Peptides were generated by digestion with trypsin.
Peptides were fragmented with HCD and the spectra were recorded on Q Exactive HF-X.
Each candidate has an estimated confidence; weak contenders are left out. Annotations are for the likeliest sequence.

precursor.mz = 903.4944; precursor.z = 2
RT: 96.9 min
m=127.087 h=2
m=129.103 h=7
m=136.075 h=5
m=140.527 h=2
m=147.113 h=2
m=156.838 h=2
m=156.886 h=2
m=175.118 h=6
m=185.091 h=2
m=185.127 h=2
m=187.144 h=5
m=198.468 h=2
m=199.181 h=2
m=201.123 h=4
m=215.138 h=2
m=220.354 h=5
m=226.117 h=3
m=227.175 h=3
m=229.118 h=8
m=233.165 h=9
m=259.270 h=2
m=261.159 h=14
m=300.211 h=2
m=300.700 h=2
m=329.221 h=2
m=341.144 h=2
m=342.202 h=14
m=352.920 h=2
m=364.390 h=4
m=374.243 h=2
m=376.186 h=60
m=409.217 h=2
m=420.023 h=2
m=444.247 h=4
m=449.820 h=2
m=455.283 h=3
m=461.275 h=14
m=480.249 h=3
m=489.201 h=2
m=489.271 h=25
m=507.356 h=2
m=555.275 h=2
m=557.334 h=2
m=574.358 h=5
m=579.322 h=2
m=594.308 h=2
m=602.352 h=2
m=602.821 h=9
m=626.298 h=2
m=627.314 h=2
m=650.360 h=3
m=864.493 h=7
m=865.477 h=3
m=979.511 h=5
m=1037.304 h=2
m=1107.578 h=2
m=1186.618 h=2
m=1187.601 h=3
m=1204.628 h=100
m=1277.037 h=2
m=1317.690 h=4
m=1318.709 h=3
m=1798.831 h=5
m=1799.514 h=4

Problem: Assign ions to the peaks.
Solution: 175.12: y1, 409.22: y3, 480.25: y4, 579.32: y5, 650.36: y6, 864.49: y8, 979.51: y9, 1107.58: y10, 1204.63: y11, 602.82: y11++, 261.16: b2, 376.19: b3, 489.27: b4, 602.35: b5, 1186.62: y11-H2O, 1187.60: y11-NH3, 594.31: y11-NH3++, 233.17: a2, 461.28: a4, 574.36: a5, 185.13: int LA, 187.14: int TL-CO, 199.18: int LI-CO, 201.12: int LD-CO, 215.14: int TL, 226.12: int PQ, 227.18: int LI, 229.12: int LD, 341.14: int PQD, 342.20: int LDL, 455.28: int LDLI, 555.28: int PQDTL

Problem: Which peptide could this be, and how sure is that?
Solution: {"FLDLIPQDTLAVASFR": "99%"}